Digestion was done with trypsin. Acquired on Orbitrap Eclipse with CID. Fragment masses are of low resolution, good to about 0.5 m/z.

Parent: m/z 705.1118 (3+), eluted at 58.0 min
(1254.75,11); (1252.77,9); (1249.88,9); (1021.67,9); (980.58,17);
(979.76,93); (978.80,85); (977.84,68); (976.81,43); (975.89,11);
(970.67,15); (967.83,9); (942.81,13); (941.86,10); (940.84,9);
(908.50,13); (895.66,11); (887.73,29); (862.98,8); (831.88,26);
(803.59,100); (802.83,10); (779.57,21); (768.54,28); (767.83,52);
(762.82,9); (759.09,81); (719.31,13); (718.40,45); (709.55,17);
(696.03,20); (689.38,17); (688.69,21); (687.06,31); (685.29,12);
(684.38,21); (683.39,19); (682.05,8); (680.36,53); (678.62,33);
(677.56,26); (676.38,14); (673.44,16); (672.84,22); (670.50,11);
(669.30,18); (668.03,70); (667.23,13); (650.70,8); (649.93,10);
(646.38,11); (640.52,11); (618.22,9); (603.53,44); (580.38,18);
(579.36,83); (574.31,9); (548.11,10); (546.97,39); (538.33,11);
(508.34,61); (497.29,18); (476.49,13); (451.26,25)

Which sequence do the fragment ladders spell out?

At charge 3+, a precursor m/z of 705.1118 gives a neutral mass of 2112.314 Da.

The y-ion series, read from the C-terminus, with a start of 19.018 (water plus a proton):
y1 451.26: +432.24 = K(+304.21)
y2 508.34: +57.08 = G
y3 579.36: +71.02 = A
y4 678.62: +99.26 = V
y5 779.57: +100.95 = T
y6 908.50: +128.93 = E
y7 1021.67: +113.17 = L/I
Subtracting the last y ion from MH+: 1091.65 = residues not identified by this step

Result: [1091.65]LETVAGK[TMTpro], incomplete where a mass is shown. Leu and Ile weigh the same, so both are written L.

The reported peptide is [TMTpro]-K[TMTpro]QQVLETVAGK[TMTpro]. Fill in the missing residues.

The gap of 1091.65 is [TMTpro]-K[TMTpro]QQV, calculated 1091.695.
The peptide's calculated mass is 2112.309 Da.

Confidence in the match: 0.99
Labelled peaks: y1 451.26, b3^2 497.29, y2 508.34, b4^2 546.97, y3 579.36, y3 iso1 580.38, b5^2 603.53, b6^2 668.03, y4 678.62, y10^2 689.38, a1 or b7-H2O^2 709.55, b7^2 718.40, b8-H2O^2 759.09, b8^2 767.83, y5 779.57, b9^2 803.59, b10^2 831.88, y6 908.50, y7 1021.67